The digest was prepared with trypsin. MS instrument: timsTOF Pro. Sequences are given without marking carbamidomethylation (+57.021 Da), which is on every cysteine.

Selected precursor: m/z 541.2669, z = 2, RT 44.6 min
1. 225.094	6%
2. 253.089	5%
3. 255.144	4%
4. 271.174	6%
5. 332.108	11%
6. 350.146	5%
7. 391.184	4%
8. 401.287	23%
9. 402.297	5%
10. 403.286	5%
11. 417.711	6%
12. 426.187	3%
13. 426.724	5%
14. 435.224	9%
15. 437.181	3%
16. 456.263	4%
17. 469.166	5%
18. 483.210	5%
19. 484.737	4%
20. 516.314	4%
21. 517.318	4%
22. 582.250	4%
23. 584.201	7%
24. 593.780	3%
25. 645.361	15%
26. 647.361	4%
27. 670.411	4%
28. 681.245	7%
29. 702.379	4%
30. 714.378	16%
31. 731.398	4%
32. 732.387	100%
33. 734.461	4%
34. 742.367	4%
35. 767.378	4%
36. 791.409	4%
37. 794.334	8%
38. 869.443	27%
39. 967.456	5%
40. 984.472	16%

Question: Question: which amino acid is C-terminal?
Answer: Residue: arginine (R).

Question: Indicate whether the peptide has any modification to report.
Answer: No, there is none to report.

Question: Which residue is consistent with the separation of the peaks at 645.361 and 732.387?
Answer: The residue matching the gap of 87.026 is serine (S), residue mass 87.032.

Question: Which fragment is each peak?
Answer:
401.29 → y3
645.36 → y5
732.39 → y6
253.09 → b2
350.15 → b3
437.18 → b4
681.25 → b6
794.33 → b7
271.17 → y2-NH3
714.38 → y6-H2O
332.11 → int(SDE)

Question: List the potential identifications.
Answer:
1. DHPSDELIR (0.95)

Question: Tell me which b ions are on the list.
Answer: b2, b3, b4, b6 and b7.

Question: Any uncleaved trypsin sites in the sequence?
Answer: Missed cleavages: none.

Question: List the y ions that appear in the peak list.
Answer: y3, y5 and y6.

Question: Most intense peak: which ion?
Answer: The peak at m/z 732.387 belongs to y6, i.e. the last 6 residues (SDELIR), charge 1+.